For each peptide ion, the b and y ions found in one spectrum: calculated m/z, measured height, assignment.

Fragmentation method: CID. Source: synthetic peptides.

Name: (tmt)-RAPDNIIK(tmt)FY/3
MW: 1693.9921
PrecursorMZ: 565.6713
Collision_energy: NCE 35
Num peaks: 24
182.0812 1 y1
193.6393 4 b1++
229.1579 3 b2++
277.6842 3 b3++
329.1496 5 y2
335.1977 100 b4++
343.7074 3 y3++
386.2713 5 b1
392.2192 25 b5++
448.7612 18 b6++
456.7914 41 y5++
505.3032 78 b7++
513.8129 3 y6++
554.3612 2 b3
669.3881 6 b4
683.9322 17 b8++
686.4075 31 y3
757.4664 3 b9++
783.4311 5 b5
799.4915 18 y4
896.5151 4 b6
912.5756 5 y5
1009.5992 3 b7
1026.6185 39 y6

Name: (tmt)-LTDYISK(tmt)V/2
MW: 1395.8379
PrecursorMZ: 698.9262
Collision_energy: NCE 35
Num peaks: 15
343.2543 22 b1
444.3019 7 b2
475.3441 9 y2
477.2789 2 y6++
527.8027 17 y7++
559.3289 100 b3
562.3762 29 y3
640.3867 56 b7++
675.4603 20 y4
722.3922 18 b4
835.4763 13 b5
838.5236 82 y5
922.5083 8 b6
953.5505 11 y6
1054.5981 35 y7

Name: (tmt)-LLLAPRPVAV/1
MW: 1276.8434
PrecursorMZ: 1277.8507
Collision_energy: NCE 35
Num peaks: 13
385.2445 2 y4
456.3383 33 b2
541.3456 7 y5
569.4224 63 b3
638.3984 16 y6
640.4595 100 b4
709.4355 10 y7
737.5123 2 b5
822.5196 6 y8
893.6134 37 b6
935.6036 5 y9
1089.7346 12 b8
1160.7717 33 b9

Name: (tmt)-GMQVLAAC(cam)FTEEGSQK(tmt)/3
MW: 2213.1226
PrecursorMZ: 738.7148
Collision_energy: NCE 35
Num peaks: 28
287.1917 2 b1
376.2757 86 y1
389.2188 5 y5++
418.2321 3 b2
504.3343 50 y2
546.2907 9 b3
577.7982 5 y8++
591.3663 45 y3
645.3591 40 b4
648.3878 100 y4
657.8135 16 y9++
693.3320 7 y10++
728.8506 9 y11++
758.4432 38 b5
777.4304 36 y5
785.3926 12 y12++
829.4803 53 b6
834.9269 12 y13++
898.9562 5 y14++
900.5175 60 b7
906.4730 16 y6
964.4764 9 y15++
1007.5207 10 y7
1060.5481 21 b8
1154.5891 2 y8
1207.6165 21 b9
1308.6642 7 b10
1437.7068 7 b11

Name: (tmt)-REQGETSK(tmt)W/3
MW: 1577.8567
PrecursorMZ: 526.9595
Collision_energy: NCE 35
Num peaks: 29
193.6393 5 b1++
205.0972 8 y1
258.1606 13 b2++
281.6812 2 y2++
322.1899 9 b3++
325.1972 1 y3++
350.7006 15 b4++
375.7210 2 y4++
386.2713 8 b1
415.2219 82 b5++
440.2423 7 y5++
465.7458 100 b6++
468.7531 8 y6++
509.2618 24 b7++
515.3139 27 b2
562.3550 36 y2
597.3036 3 y8++
643.3725 3 b3
649.3871 46 y3
687.8907 15 b8++
700.3940 3 b4
750.4348 53 y4
829.4365 7 b5
879.4774 6 y5
930.4843 2 b6
936.4988 7 y6
1017.5162 4 b7
1064.5574 4 y7
1193.6000 1 y8

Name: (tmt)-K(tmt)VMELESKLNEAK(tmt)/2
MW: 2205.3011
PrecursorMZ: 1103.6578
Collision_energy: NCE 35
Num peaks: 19
376.2757 12 y1
574.3297 9 y8++
587.4281 15 b1
638.3728 8 b7++
686.4965 1 b2
695.3930 9 y10++
702.4203 2 b8++
758.9623 1 b9++
817.5370 2 b3
916.0236 7 b12++
931.5774 10 y6
946.5796 2 b4
1018.6094 3 y7
1059.6637 63 b5
1147.6520 100 y8
1275.7383 13 b7
1389.7787 8 y10
1619.8876 6 y12
1831.0399 13 b12

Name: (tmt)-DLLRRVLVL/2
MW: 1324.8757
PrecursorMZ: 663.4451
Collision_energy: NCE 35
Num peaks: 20
231.1703 1 y2
344.2544 2 y3
345.1971 14 b1
364.2368 1 b4++
378.2661 1 y6++
434.8082 9 y7++
442.2874 7 b5++
443.3228 1 y4
458.2812 4 b2
491.8216 100 b6++
548.3636 14 b7++
571.3653 5 b3
597.8978 48 b8++
599.4239 11 y5
727.4664 3 b4
755.5250 1 y6
868.6091 2 y7
981.6932 14 y8
982.6359 8 b6
1095.7200 1 b7

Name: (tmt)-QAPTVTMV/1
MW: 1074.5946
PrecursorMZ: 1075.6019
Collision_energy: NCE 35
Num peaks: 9
358.2288 26 b1
429.2659 51 b2
526.3187 3 b3
627.3663 30 b4
647.3433 11 y6
718.3804 11 y7
726.4348 75 b5
827.4824 66 b6
958.5229 100 b7

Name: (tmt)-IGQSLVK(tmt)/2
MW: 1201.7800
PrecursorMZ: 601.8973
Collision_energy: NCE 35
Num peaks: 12
343.2543 33 b1
376.2757 60 y1
400.2757 14 b2
475.3441 33 y2
528.3343 33 b3
588.4282 19 y3
615.3663 18 b4
675.4603 40 y4
728.4504 36 b5
803.5188 11 y5
827.5188 42 b6
860.5403 100 y6

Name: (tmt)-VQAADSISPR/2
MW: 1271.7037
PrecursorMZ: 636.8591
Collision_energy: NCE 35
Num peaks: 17
272.1717 3 y2
329.2386 13 b1
359.2037 3 y3
457.2972 8 b2
472.2878 1 y4
528.3343 6 b3
559.3198 100 y5
599.3714 6 b4
674.3468 4 y6
714.3984 88 b5
745.3839 4 y7
801.4304 7 b6
816.4210 10 y8
914.5145 6 b7
944.4796 21 y9
1001.5465 14 b8
1098.5992 4 b9

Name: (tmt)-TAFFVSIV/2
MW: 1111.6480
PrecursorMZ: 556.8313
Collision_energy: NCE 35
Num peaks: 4
318.2024 25 y3
417.2708 25 y4
795.4603 75 b5
882.4922 100 b6